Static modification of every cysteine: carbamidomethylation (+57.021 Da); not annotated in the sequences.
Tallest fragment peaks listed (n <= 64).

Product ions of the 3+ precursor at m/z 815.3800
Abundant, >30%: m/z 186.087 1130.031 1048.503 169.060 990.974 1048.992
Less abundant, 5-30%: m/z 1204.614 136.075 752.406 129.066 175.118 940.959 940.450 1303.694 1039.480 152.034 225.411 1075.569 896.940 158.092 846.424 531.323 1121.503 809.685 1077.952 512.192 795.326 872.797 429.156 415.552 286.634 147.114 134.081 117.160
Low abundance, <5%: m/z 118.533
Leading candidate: GQYDTSCESIVETKGEEKVER, probability 99%
Elemental formula: C100H162N28O41S
Monoisotopic mass: 2443.1173 Da
Precursor error: +0.4 ppm
Matched intensity: 77%
Bonds covered: 12 of 20
Taxon: Homo sapiens
Residues the ladder does not order: G1-Q2, C7-E8, S9-I10, T13-K14, G15-E17, K18-E20
Peak assignments:
- 186.087: b2
- 1130.031: y19++
- 1048.503: y18++
- 169.060: b2-NH3
- 990.974: y17++
- 1204.614: y10
- 136.075: immonium Y
- 752.406: y13++
- 175.118: y1
- 940.959: y16++ M+1
- 940.450: y16++
- 1303.694: y11
- 1039.480: y18-H2O++
- 1075.569: y9
- 896.940: y15++
- 158.092: a2
- 846.424: y7
- 531.323: y4
- 1121.503: y19-NH3++

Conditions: The sample was taken from Homo sapiens. Peptides were fragmented with HCD.